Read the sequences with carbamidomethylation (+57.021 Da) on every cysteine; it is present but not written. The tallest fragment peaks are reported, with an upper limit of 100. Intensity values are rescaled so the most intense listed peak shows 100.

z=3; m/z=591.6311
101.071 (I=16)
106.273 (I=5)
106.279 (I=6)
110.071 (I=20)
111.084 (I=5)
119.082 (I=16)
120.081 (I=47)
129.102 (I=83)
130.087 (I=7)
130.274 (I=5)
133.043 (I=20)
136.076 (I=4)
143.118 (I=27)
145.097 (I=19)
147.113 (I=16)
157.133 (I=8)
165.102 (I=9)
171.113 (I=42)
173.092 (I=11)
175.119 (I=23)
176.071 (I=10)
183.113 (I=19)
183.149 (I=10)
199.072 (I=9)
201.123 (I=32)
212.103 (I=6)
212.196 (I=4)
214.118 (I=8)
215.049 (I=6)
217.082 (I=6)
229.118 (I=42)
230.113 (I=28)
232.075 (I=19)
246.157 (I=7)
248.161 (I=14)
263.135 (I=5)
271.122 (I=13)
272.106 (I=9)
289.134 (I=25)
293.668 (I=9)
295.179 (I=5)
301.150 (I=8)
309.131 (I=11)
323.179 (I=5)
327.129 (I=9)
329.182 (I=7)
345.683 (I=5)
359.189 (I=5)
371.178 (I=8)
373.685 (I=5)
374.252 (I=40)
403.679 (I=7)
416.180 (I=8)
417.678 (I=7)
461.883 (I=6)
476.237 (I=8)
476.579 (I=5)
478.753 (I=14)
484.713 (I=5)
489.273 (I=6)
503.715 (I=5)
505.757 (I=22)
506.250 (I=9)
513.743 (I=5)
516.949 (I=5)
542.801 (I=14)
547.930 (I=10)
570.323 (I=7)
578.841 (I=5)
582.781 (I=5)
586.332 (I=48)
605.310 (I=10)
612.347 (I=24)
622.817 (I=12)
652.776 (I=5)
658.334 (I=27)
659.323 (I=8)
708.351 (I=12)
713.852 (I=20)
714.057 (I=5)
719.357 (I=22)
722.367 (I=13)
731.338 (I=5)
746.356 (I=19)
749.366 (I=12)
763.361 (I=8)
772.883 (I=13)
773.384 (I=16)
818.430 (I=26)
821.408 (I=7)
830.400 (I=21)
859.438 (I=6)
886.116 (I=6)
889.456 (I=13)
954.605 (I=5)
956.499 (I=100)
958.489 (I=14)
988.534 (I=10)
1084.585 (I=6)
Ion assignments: 175.119 is y1 +R | 246.157 is y2 +A | 374.252 is y3 +K | 489.273 is y4 +D | 586.332 is y5 +P | 293.668 is y5²⁺ | 746.356 is y6 +C | 373.685 is y6²⁺ | 859.438 is y7 +L | 956.499 is y8 +P | 478.753 is y8²⁺ | 1084.585 is y9 +K | 542.801 is y9²⁺ | 622.817 is y10²⁺ +C | 658.334 is y11²⁺ +A | 722.367 is y12²⁺ +Q | 772.883 is y13²⁺ +T | 830.400 is y14²⁺ +D | 229.118 is b2 +ID | 713.852 is y12-NH3²⁺ | 505.757 is b9-NH3²⁺ | 201.123 is a2 | 301.150 is int. TQA | 371.178 is int. PLC | 416.180 is int. DTQA | 101.071 is imm(Q) | 133.043 is imm(C(cam)) | 773.384 is y13²⁺ iso1
Putative IDs:
  IDTQACKPLCPDKAR | 99%
Mods: only the fixed ones | Molecular formula: C73H125N23O24S2 | Precursor error: +0.3 ppm | Share of listed intensity explained: 40%

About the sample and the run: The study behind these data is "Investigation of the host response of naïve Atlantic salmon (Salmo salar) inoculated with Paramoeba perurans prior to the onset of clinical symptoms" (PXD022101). Origin (species): Salmo salar. Conditions of this sample: material: blood serum. Digestion of the proteins employed trypsin. The instrument in this experiment was Q Exactive; ions were fragmented by HCD.